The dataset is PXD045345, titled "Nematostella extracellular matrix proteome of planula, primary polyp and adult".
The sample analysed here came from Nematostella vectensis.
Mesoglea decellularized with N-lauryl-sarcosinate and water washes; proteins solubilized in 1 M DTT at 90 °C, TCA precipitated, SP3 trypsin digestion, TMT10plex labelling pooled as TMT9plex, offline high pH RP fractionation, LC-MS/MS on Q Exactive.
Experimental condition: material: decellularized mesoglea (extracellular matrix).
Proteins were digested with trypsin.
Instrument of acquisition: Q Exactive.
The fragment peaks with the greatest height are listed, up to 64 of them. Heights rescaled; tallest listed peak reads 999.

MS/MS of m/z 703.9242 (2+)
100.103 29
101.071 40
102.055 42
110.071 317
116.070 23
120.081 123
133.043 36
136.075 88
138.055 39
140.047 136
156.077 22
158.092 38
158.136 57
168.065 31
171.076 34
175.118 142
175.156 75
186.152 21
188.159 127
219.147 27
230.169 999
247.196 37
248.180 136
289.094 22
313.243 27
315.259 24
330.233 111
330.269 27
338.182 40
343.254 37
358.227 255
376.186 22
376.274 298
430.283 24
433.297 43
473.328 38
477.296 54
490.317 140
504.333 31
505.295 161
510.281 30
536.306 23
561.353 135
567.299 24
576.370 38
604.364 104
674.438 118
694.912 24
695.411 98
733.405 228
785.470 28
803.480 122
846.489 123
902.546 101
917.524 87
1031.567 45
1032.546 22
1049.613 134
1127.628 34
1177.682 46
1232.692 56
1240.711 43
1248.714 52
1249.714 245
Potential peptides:
1. [TMT6plex]-QFVELANK[TMT6plex] (prob. 0.99)
Theoretical neutral mass: 1405.8335 Da
Explained intensity: 61%
Measured neutral mass: 1405.834 Da
Fragment matches:
100.103 29 ?
101.071 40 Imm-Q
102.055 42 Imm-E
110.071 317 ?
116.070 23 ?
120.081 123 Imm-F
133.043 36 ?
136.075 88 ?
138.055 39 ?
140.047 136 ?
156.077 22 ?
158.092 38 ?
158.136 57 ?
168.065 31 ?
171.076 34 ?
175.118 142 ?
175.156 75 ?
186.152 21 ?
188.159 127 ?
219.147 27 ?
230.169 999 whole tag
247.196 37 ?
248.180 136 ?
289.094 22 ?
313.243 27 ?
315.259 24 ?
330.233 111 a1
330.269 27 ?
338.182 40 ?
343.254 37 ?
358.227 255 b1
376.186 22 internal-FVE
376.274 298 y1
430.283 24 ?
433.297 43 ?
473.328 38 ?
477.296 54 a2
490.317 140 y2
504.333 31 ?
505.295 161 b2
510.281 30 ?
536.306 23 ?
561.353 135 y3
567.299 24 ?
576.370 38 a3
604.364 104 b3
674.438 118 y4
694.912 24 precursor-H2O 2+
695.411 98 precursor-NH3 2+
733.405 228 b4
785.470 28 y5-H2O
803.480 122 y5
846.489 123 b5
902.546 101 y6
917.524 87 b6
1031.567 45 b7
1032.546 22 ?
1049.613 134 y7
1127.628 34 ?
1177.682 46 ?
1232.692 56 ?
1240.711 43 ?
1248.714 52 ?
1249.714 245 ?